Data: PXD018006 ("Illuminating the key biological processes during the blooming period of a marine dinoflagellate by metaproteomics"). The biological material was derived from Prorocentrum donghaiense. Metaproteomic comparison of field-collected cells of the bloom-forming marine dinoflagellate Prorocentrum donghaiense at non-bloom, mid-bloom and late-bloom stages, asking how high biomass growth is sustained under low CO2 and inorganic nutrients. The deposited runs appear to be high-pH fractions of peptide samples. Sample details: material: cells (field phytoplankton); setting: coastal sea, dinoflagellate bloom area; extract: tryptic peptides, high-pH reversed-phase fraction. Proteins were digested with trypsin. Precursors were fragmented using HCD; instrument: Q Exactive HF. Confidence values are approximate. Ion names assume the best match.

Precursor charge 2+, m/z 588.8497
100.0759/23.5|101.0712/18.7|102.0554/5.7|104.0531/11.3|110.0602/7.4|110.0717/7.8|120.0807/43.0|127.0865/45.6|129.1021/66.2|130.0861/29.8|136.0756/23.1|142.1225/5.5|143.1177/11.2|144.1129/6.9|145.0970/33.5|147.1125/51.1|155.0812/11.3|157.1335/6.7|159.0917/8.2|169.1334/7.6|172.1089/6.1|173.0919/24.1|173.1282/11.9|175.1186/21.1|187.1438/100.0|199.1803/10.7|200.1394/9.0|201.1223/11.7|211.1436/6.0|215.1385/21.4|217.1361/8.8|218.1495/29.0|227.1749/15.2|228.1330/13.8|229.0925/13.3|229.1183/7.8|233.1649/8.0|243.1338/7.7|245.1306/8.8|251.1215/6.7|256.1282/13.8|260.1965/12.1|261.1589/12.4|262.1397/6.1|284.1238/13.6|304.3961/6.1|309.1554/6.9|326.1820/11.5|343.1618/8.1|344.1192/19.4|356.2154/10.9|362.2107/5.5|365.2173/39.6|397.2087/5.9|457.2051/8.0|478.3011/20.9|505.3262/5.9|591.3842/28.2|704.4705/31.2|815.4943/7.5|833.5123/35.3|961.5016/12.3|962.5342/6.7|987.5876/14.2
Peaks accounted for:
ion	m/z
y1	147.1125
y2	218.1495
y3	365.2173
y4	478.3011
y5	591.3842
y6	704.4705
y7	833.5123
b2	173.0919
y1-18	129.1021
y1-17	130.0861
y2-18	200.1394
y2-17	201.1223
y7-18	815.4943
y8-17	987.5876
b2-18	155.0812
b3-18	326.1820
a2	145.0970
internal-EIL	356.2154
imm(E)	102.0554
imm(F)	120.0807
Top hit: ATK(+43.01)EILLFAK
P(correct): 0.90
Also possible: none
Elemental formula: C55H93N13O15
Calculated mass: 1175.6914 Da
Error: -5.6 ppm
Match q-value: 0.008
From protein: Uncharacterized protein (PCOR1329_LOCUS42600, A0ABN9TV18)
Protein positions: 579-588
Precursor neutral mass: 1175.685 Da
Order not fixed by the main ion series: A1-T2